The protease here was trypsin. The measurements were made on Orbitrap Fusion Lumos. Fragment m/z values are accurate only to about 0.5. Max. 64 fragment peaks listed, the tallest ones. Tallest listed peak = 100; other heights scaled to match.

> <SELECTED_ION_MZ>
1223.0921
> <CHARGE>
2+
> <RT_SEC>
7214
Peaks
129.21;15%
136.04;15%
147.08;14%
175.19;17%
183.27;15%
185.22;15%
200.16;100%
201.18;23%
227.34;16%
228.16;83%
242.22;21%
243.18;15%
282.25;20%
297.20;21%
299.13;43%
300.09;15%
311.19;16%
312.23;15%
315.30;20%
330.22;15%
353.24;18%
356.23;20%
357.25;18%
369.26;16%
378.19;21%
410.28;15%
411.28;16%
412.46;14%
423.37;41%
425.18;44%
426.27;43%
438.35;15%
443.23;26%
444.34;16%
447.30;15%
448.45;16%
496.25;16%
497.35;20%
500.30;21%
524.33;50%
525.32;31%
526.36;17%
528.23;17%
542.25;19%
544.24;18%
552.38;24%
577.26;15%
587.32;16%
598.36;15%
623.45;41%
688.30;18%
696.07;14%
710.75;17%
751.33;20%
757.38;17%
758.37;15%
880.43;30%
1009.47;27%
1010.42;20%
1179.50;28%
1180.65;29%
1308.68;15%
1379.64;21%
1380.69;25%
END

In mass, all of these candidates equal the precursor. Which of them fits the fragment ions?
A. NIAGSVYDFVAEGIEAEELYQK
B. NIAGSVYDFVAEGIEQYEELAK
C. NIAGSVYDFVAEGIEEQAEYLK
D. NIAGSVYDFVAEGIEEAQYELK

C
The b and y ions that match come to 12 for A, 11 for B, 15 for C and 13 for D.

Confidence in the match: almost certain
Peaks accounted for: a2 = 200.16, b2 = 228.16, b6-H2O = 524.33, b5-H2O = 425.18, b3 = 299.13, y5 = 623.45, y3 = 423.37, y7 = 880.43, y10 = 1179.50, y8 = 1009.47, b5 = 443.23, y4 = 552.38, y2-H2O = 242.22, y12 = 1379.64, y6 = 751.33, b4 = 356.23, y8 iso1 = 1010.42, b6 = 542.25, b7-NH3 = 688.30, y11 = 1308.68, Y immonium = 136.04, y1 = 147.08